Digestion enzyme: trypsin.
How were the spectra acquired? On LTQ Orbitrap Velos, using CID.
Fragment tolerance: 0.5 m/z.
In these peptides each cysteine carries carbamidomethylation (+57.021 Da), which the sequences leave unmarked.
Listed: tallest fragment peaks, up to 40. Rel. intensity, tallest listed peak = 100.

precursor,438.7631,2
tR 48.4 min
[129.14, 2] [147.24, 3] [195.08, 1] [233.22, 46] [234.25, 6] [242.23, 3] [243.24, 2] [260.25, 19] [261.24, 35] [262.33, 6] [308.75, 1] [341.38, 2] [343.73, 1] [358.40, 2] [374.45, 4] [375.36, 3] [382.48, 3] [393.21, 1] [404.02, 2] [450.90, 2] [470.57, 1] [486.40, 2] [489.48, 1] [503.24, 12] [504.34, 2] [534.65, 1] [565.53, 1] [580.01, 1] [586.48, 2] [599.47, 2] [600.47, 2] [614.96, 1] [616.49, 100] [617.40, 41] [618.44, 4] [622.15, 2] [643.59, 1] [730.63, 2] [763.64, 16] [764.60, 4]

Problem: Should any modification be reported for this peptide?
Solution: Nope.

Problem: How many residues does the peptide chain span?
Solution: Residues: 7.

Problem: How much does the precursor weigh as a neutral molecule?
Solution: With 1.00728 as the proton mass, (m/z − 1.00728) × 2 = 875.512 Da.

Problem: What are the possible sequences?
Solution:
  IFLQDIK, probable

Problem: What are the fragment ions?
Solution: 147.24: y1 | 260.25: y2 | 375.36: y3 | 503.24: y4 | 616.49: y5 | 763.64: y6 | 382.48: y6 2+ | 261.24: b2 | 374.45: b3 | 730.63: b6 | 242.23: y2-H2O | 486.40: y4-NH3 | 233.22: a2 | 504.34: y4 isotope | 764.60: y6 isotope

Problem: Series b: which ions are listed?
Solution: b2, b3 and b6.

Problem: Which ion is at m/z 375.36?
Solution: m/z 375.36 is assigned as y3, that is, the last 3 residues (DIK), charge 1+.

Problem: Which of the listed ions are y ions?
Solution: y1, y2, y3, y4, y5 and y6.

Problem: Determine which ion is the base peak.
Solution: The peak at m/z 616.49 belongs to y5, i.e. the last 5 residues (LQDIK), charge 1+.